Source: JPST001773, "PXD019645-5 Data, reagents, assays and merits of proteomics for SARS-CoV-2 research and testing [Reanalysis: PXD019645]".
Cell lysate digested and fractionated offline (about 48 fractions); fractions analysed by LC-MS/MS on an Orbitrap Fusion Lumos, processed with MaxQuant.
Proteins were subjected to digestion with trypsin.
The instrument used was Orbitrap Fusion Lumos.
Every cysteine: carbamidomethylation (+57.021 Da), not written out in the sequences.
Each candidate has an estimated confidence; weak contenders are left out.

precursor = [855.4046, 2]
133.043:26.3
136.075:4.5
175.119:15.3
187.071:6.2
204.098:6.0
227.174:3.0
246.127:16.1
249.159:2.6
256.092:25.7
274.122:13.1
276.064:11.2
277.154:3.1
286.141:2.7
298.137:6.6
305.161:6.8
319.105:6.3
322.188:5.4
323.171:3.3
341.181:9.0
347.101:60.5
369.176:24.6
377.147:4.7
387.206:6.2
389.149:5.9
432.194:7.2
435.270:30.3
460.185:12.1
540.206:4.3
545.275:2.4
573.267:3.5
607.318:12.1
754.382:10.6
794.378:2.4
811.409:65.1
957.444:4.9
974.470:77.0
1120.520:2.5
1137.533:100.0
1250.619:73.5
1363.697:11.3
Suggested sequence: ADCILYYGFGDIFR
ID confidence: 0.99
Elemental formula: C80H112N18O22S | Monoisotopic mass: 1708.7919 Da | Explained intensity: 87% | Bond coverage: 11 of 13 | Measured neutral mass: 1708.795 Da | Order taken from the database: A1-D2, G10-D11
Explained peaks: imm. C(cam) 133.04; imm. Y 136.08; y1 175.12; b2 187.07; int. IL 227.17; int. CI-CO 246.13; int. LY-CO 249.16; int. CI 274.12; int. DC 276.06; int. LY 277.15; int. GDI 286.14; y2-NH3 305.16; a3 319.11; y2 322.19; b3 347.10; int. GFGD 377.15; int. CIL 387.21; int. DCI 389.15; y3 435.27; b4 460.19; a5 545.28; b5 573.27; y5 607.32; y6 754.38; y7-NH3 794.38; y7 811.41; y8-NH3 957.44; y8 974.47; y9 1137.53; y10 1250.62; y11 1363.70